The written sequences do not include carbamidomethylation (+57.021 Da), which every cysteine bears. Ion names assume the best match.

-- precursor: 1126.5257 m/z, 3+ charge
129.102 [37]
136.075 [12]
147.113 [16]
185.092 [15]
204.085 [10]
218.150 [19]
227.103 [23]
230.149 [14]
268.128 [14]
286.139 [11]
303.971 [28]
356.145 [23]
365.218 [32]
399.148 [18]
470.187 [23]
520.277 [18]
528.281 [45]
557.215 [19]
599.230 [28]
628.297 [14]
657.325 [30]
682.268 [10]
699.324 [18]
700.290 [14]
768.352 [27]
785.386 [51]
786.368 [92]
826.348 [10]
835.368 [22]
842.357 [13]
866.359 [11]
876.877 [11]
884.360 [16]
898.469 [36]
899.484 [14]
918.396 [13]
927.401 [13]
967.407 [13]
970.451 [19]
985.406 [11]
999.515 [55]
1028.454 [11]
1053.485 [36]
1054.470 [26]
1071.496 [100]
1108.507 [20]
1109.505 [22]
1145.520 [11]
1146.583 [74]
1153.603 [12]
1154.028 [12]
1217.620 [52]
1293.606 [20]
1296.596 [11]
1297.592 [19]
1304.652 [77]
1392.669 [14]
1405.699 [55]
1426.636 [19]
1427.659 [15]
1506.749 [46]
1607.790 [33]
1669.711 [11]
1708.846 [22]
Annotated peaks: 147.113 is y1 +K, 218.150 is y2 +A, 365.218 is y3 +F, 528.281 is y4 +Y, 657.325 is y5 +E, 785.386 is y6 +Q, 898.469 is y7 +I, 999.515 is y8 +T, 1146.583 is y9 +F, 1217.620 is y10 +A, 1304.652 is y11 +S, 1405.699 is y12 +T, 1506.749 is y13 +T, 1607.790 is y14 +T, 1708.846 is y15 +T, 1154.028 is y20++, 1296.596 is y23++ +PST, 230.149 is b2 +KT, 628.297 is b6, 699.324 is b7 +A, 786.368 is b8 +S, 970.451 is b10 +PS, 1071.496 is b11 +T, 1297.592 is b13 +PE, 1426.636 is b14 +E, 1669.711 is b16 +NE, 835.368 is b16++, 129.102 is y1-H2O, 1145.520 is y20-NH3++, 768.352 is b8-H2O, 1053.485 is b11-H2O, 1054.470 is b11-NH3, 826.348 is b16-H2O++, 876.877 is b17-H2O++, 927.401 is b18-H2O++, 1028.454 is b20-H2O++, 185.092 is SP internal, 227.103 is PE internal, 268.128 is PST-H2O internal, 286.139 is PST internal, 356.145 is PEE internal, 399.148 is PEGD internal, 470.187 is PEEN internal, 599.230 is PEENE internal, 136.075 is imm(Y)
Ranking: {"KTPEGDASPSTPEENETTTTSAFTIQEYFAK": 0.99}
Formula: C146H221N35O57; Calculated monoisotopic mass: 3376.5471 Da; Matched intensity: 82%; Backbone bonds with an ion: 23 of 30; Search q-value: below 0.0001; Protein match: PIN2/TERF1-interacting telomerase inhibitor 1 (PINX1, Q96BK5); Protein positions: 154-184; Neutral mass: 3376.555 Da

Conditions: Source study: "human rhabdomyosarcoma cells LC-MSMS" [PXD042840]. Species sampled: Homo sapiens. Conditions of this sample: run type: blank. Digest: trypsin. Instrument: Q Exactive HF; fragmentation: HCD.